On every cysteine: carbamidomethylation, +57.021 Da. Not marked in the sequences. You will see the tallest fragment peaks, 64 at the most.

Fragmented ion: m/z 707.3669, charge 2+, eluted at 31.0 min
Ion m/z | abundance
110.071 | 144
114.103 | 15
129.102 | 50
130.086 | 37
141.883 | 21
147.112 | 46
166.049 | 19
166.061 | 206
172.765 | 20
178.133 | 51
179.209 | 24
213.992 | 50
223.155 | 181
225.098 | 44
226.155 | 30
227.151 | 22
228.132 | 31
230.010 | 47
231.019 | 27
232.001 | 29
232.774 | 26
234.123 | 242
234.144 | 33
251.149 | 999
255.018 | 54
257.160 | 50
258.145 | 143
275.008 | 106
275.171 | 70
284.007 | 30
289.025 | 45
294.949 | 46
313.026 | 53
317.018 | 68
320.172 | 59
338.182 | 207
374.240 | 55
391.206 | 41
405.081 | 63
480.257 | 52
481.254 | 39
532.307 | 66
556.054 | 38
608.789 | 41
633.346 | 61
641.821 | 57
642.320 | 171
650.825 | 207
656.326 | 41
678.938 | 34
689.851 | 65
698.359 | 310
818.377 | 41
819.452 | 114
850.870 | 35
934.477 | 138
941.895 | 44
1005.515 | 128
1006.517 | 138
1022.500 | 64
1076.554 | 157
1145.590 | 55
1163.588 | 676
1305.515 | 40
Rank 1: LHSAADSVTSAVQK
Estimated confidence: secure, 99%
Modified residues: none; Calculated mass: 1412.7260 Da; Bonds covered: 11 of 13; Protein match: Syntaxin-binding protein 6 (STXBP6, Q8NFX7); Position in protein: 155-168; Organism: Homo sapiens; Precursor neutral mass: 1412.719 Da; Residues the ladder does not order: S7-V8, S10-A11
Explained peaks: 147.112 (y1 +K) | 275.171 (y2 +Q) | 374.240 (y3 +V) | 532.307 (y5 +SA) | 633.346 (y6 +T) | 819.452 (y8 +SV) | 934.477 (y9 +D) | 1005.515 (y10 +A) | 1076.554 (y11 +A) | 1163.588 (y12 +S) | 650.825 (y13^2 +H) | 251.149 (b2 +LH) | 338.182 (b3 +S) | 480.257 (b5 +AA) | 129.102 (y1-H2O) | 130.086 (y1-NH3) | 257.160 (y2-H2O) | 258.145 (y2-NH3) | 1145.590 (y12-H2O) | 641.821 (y13-H2O^2) | 642.320 (y13-NH3^2) | 320.172 (b3-H2O) | 391.206 (b4-H2O) | 1022.500 (b11-H2O) | 223.155 (a2) | 698.359 (precursor-H2O^2) | 225.098 (HS internal) | 228.132 (VQ internal) | 110.071 (imm H) | 1006.517 (y10 isotope)

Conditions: Material from Homo sapiens was analysed. Tandem mass spectra were obtained by HCD.